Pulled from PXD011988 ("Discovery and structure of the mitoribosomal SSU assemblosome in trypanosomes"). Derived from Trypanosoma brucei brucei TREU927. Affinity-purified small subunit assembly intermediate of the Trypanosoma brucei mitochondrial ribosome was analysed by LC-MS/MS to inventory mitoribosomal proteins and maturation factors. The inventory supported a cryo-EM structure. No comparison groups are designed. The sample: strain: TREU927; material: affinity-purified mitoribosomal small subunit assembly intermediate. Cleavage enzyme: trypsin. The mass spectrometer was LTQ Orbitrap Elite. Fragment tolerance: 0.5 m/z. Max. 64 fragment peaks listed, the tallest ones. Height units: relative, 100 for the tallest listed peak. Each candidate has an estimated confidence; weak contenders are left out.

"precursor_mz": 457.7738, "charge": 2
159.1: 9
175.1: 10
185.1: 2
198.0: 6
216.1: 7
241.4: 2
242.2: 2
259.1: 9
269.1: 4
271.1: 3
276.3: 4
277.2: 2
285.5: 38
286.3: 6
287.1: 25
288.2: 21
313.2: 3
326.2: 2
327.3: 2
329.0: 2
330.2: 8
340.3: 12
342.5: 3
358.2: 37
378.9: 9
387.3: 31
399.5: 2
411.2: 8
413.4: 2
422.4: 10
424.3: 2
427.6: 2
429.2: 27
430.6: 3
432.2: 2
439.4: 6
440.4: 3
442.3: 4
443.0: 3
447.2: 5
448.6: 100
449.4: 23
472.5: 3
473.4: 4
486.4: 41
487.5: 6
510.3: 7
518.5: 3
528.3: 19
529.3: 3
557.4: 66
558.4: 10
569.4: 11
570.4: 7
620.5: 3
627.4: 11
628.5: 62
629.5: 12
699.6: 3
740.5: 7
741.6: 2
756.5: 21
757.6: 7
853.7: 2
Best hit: ASGAAAVVLR
Posterior probability: 99%
Chemical formula: C39H71N13O12; Cleavages seen: 9 of 9; From protein: 50S ribosomal protein L2, putative (Tb05.27M3.500, Q57Z57); Position in protein: 270-279
Interpreted peaks:
159.1: 9 b2
175.1: 10 y1
185.1: 2 unknown
198.0: 6 unknown
216.1: 7 b3
241.4: 2 unknown
242.2: 2 unknown
259.1: 9 a4
269.1: 4 b4-H2O
271.1: 3 unknown
276.3: 4 unknown
277.2: 2 unknown
285.5: 38 unknown
286.3: 6 unknown
287.1: 25 b4
288.2: 21 y2
313.2: 3 unknown
326.2: 2 unknown
327.3: 2 unknown
329.0: 2 unknown
330.2: 8 a5
340.3: 12 b5-H2O
342.5: 3 unknown
358.2: 37 b5
378.9: 9 y8++
387.3: 31 y3
399.5: 2 unknown
411.2: 8 b6-H2O
413.4: 2 unknown
422.4: 10 y9++
424.3: 2 unknown
427.6: 2 unknown
429.2: 27 b6
430.6: 3 unknown
432.2: 2 unknown
439.4: 6 unknown
440.4: 3 unknown
442.3: 4 unknown
443.0: 3 unknown
447.2: 5 unknown
448.6: 100 prec-H2O++
449.4: 23 unknown
472.5: 3 unknown
473.4: 4 unknown
486.4: 41 y4
487.5: 6 y4 iso1
510.3: 7 b7-H2O
518.5: 3 unknown
528.3: 19 b7
529.3: 3 b7 iso1
557.4: 66 y5
558.4: 10 y5 iso1
569.4: 11 unknown
570.4: 7 unknown
620.5: 3 unknown
627.4: 11 b8
628.5: 62 y6
629.5: 12 y6 iso1
699.6: 3 y7
740.5: 7 b9
741.6: 2 b9 iso1
756.5: 21 y8
757.6: 7 y8 iso1
853.7: 2 unknown